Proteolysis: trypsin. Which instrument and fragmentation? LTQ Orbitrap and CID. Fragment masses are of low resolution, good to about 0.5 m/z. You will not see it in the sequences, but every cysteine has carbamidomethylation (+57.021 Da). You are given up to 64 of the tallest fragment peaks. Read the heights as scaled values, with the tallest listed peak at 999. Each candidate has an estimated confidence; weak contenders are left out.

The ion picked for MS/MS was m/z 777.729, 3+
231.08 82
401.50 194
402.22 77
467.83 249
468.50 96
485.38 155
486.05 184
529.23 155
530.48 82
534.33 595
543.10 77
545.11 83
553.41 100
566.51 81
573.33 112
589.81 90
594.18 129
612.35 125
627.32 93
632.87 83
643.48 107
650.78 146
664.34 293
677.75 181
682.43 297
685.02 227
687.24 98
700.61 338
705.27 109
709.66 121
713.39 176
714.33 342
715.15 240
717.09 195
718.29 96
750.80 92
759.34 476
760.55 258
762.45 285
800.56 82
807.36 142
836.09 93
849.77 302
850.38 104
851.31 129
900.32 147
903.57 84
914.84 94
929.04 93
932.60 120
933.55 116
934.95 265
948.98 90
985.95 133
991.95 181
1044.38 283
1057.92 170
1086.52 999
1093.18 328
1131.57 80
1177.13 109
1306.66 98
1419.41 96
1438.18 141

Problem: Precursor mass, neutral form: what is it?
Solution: (m/z − 1.00728) × 3 = 2330.165 Da.

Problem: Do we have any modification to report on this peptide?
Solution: Negative.

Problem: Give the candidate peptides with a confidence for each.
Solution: TMKEDLPLEENVAEVVANAMK
Probability: 0.99

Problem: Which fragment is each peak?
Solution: y5 (534.33), y9 (932.60), y11^2 (573.33), y14^2 (759.34), y15^2 (807.36), y18^2 (985.95), b9^2 (529.23), b10^2 (594.18), b11^2 (650.78), b14^2 (800.56), b15^2 (849.77), b17^2 (934.95), b18^2 (991.95), b20^2 (1093.18), y7-18 (714.33), b12^2 or y19^3 (700.61)

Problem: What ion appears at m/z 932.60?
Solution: At m/z 932.60: y9, corresponding to the last 9 residues (AEVVANAMK), charge 1+.

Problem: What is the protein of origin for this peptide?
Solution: Glutamine synthetase type III (FXB42_03820, A0A5D0WUB8, Acetobacterium wieringae), residues 36 to 56 (other genes whose proteins hold it: 2).

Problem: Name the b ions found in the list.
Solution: b9, b10, b11, b14, b15, b17, b18 and b20.